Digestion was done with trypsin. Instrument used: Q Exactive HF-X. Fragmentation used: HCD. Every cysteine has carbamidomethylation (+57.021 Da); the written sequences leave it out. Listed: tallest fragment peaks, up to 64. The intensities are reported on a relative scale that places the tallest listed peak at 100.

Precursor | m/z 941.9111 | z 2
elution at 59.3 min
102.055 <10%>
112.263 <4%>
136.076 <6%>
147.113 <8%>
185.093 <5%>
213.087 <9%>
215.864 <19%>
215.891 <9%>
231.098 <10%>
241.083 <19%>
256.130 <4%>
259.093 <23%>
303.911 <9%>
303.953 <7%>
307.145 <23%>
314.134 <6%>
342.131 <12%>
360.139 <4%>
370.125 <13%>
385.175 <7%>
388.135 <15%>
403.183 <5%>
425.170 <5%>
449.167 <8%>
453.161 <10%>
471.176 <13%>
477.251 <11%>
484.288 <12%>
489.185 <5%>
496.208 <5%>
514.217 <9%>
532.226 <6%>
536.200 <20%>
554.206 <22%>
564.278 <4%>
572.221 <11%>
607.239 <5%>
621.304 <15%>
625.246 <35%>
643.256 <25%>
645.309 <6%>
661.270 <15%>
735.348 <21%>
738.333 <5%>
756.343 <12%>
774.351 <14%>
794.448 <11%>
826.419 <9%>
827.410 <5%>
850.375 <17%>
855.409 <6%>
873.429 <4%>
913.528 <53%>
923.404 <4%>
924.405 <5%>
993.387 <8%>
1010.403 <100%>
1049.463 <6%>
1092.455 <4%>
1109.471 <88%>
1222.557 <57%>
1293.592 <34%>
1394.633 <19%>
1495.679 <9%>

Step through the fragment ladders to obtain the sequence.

Neutral mass 1881.808 Da (precursor m/z 941.9111, 2+).

Reading from the C-terminal end, the y series starts at water plus a proton (19.018):
y1 147.113: +128.095 = K
y2 307.145: +160.032 = C(+57.02)
y4 477.251: +170.106 = a gap (could be A + V, or G + L/I, in either order)
y5 564.278: +87.027 = S
y6 621.304: +57.026 = G
y7 735.348: +114.044 = N
y8 850.375: +115.027 = D
y9 1010.403: +160.028 = C(+57.02)
y10 1109.471: +99.068 = V
y11 1222.557: +113.086 = L/I
y12 1293.592: +71.035 = A
y13 1394.633: +101.041 = T
y14 1495.679: +101.046 = T
Subtract the last y ion from the whole peptide (MH+): 387.14 = a gap (residues unknown)

b ions read from the N-terminal end; the starting point is a proton (1.007):
b2 259.093: +258.086 = a gap consistent with E + E
b3 388.135: +129.042 = E
b4 489.185: +101.050 = T
b6 661.270: +172.085 = a gap (could be A + T, in either order)
b7 774.351: +113.081 = L/I
b8 873.429: +99.078 = V

Result: [258.086]ETTALVCDNGS[170.106]CK, incomplete where a mass is shown. L = Leu or Ile.

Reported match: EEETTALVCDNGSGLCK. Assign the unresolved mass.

- EE: calculated 258.085, observed 258.086
- GL: calculated 170.106, observed 170.106
Whole peptide: calculated 1881.808 Da, measured 1881.808.

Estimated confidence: confident
Labelled peaks:
ion	m/z
a1+	102.055
y1+	147.113
a2+	231.098
b2-H2O+	241.083
b2+	259.093
y2+	307.145
a3+	360.139
b3-H2O+	370.125
b3+	388.135
internal-ETTA	403.183
b4-H2O+	471.176
y4+	477.251
b4+	489.185
y5+	564.278
b5-H2O+	572.221
y6+	621.304
b6-H2O+	643.256
b6+	661.270
y7+	735.348
b7-H2O+	756.343
b7+	774.351
y8+	850.375
b8-H2O+	855.409
b8+	873.429
y9-NH3+	993.387
y9+	1010.403
y10-NH3+	1092.455
y10+	1109.471
y11+	1222.557
y12+	1293.592
y13+	1394.633
y14+	1495.679